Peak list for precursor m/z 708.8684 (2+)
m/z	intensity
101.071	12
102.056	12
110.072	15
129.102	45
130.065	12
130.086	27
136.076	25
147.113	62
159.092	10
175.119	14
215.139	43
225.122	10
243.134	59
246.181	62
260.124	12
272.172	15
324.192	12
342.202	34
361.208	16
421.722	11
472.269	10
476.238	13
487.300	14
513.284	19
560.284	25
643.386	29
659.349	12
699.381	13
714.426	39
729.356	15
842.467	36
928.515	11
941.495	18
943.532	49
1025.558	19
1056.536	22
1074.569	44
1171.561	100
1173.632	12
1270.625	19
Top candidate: TRDLENLVDDVK
Assignment confidence: 99%
Alternatives: none close
PTMs: none
Molecular formula: C59H101N17O23
Calculated mass: 1415.7256 Da
Mass error: -2.4 ppm
Cleavages seen: 6 of 11
Observed mass: 1415.722 Da
Order taken from the database: T1-N6
Explained peaks: 102.056 (Imm-E), 129.102 (y1-H2O+), 130.086 (y1-NH3+), 147.113 (y1+), 246.181 (y2+), 361.208 (y3+), 421.722 (b7++), 476.238 (y4+), 729.356 (b6+), 941.495 (b8+), 1056.536 (b9+), 1171.561 (b10+), 1270.625 (b11+)

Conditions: organism=Arabidopsis thaliana. The protease here was trypsin. Instrument used: Q Exactive Plus.